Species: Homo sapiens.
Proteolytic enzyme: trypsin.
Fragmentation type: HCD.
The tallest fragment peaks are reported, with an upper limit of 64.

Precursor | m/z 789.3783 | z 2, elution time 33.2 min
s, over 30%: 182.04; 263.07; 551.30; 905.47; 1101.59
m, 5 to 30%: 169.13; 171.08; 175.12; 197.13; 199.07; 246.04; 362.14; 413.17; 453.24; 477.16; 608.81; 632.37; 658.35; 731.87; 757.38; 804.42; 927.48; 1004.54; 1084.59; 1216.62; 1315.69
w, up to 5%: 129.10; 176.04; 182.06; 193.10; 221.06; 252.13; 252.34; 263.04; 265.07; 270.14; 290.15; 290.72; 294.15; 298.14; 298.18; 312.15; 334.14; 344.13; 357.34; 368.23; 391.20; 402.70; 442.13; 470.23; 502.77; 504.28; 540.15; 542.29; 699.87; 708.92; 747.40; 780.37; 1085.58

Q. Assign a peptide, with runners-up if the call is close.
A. DM[+15.9949]VDPVTGDKLTDR
Assignment confidence: 99%

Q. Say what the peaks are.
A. {"y10": 1101.59, "b2": 263.07, "y10++": 551.30, "y8": 905.47, "prec-CH4SO++": 757.38, "y11": 1216.62, "b4": 477.16, "y5": 632.37, "y7": 804.42, "y1": 175.12, "y11++": 608.81, "b3": 362.14, "b4-CH4SO": 413.17, "y12": 1315.69, "y12++": 658.35, "y9": 1004.54, "internal PV-CO": 169.13, "b2-CH4SO": 199.07, "internal PV": 197.13, "y13++": 731.87, "y8++": 453.24, "y3": 391.20, "y4": 504.28, "y2": 290.15, "y9++": 502.77, "y6": 747.40, "b3-CH4SO": 298.14, "prec-H2O++": 780.37, "y10-H2O++": 542.29, "internal PVT": 298.18, "internal VDP": 312.15, "internal PVTGD": 470.23, "a3": 334.14, "b3-H2O": 344.13}

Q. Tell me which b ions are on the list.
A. b2, b3 and b4.

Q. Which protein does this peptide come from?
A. Nitric oxide synthase-interacting protein (NOSIP, Q9Y314), residues 258 to 271.

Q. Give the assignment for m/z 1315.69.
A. The m/z 1315.69 peak is y12, meaning the last 12 residues (VDPVTGDKLTDR), charge 1+.